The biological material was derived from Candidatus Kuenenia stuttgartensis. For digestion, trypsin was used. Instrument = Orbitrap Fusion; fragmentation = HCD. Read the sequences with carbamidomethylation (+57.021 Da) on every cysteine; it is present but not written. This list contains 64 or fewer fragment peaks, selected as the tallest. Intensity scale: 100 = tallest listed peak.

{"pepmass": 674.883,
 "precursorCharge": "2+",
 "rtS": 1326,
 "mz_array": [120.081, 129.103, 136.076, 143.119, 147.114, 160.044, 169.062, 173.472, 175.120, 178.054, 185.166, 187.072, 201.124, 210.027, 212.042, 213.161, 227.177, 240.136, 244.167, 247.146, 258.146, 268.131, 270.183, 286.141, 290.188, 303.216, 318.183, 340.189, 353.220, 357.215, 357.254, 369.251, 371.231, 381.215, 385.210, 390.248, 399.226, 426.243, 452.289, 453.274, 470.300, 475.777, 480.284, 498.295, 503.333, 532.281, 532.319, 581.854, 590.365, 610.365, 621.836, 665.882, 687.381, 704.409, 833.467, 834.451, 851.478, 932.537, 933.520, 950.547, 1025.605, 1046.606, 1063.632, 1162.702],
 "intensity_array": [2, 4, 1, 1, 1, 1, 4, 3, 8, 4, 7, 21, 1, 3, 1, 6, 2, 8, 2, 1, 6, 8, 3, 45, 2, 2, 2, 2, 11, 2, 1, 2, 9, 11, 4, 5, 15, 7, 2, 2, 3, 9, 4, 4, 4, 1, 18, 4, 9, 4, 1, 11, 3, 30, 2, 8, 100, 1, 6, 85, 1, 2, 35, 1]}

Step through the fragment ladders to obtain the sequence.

Neutral mass 1347.751 Da (precursor m/z 674.883, 2+).

y ions read from the C-terminal end; the starting point is water plus a proton (19.018):
y1 175.120: +156.102 = R
y2 303.216: +128.096 = K
y3 390.248: +87.032 = S
y4 503.333: +113.085 = L/I
y5 590.365: +87.032 = S
y6 704.409: +114.044 = N
y7 851.478: +147.069 = F
y8 950.547: +99.069 = V
y9 1063.632: +113.085 = L/I
y10 1162.702: +99.070 = V
Last y -> MH+ (whole peptide): 186.06 = a gap that may be A + D, or E + G (this step gives no order)

The b ions, taken from the N-terminus, build up from a proton (1.007):
b 187.072: +186.065 = a gap that may be W, or A + D, or E + G (this step gives no order)
b 286.141: +99.069 = V
b 399.226: +113.085 = L/I
b 498.295: +99.069 = V

Sequence with mass gaps: <gap 186.065>VLVFNSLSKR. I and L are not distinguished.

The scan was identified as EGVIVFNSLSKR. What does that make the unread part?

Gap 186.065 -> EG (186.064)
Calculated mass 1347.751 Da; observed 1347.751 Da.

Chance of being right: 99%
Annotation: 851.478 = y7; 950.547 = y8; 286.141 = b3; 1063.632 = y9; 704.409 = y6; 187.072 = b2; 532.319 = y9++; 399.226 = b4; 665.882 = parent-H2O++; 381.215 = b4-H2O; 590.365 = y5; 475.777 = y8++; 371.231 = a4; 834.451 = y7-NH3; 175.120 = y1; 268.131 = b3-H2O; 185.166 = int(VI-CO); 426.243 = y7++; 933.520 = y8-NH3; 213.161 = int(VI); 258.146 = a3; 390.248 = y3; 498.295 = b5; 581.854 = y10++; 169.062 = b2-H2O; 480.284 = b5-H2O; 503.333 = y4; 610.365 = y11++; 470.300 = a5; 270.183 = int(GVI); 687.381 = y6-NH3; 1046.606 = y9-NH3; 120.081 = imm. F; 833.467 = y7-H2O; 303.216 = y2; 369.251 = int(GVIV); 932.537 = y8-H2O; 1162.702 = y10; 201.124 = int(SL); 247.146 = int(VF)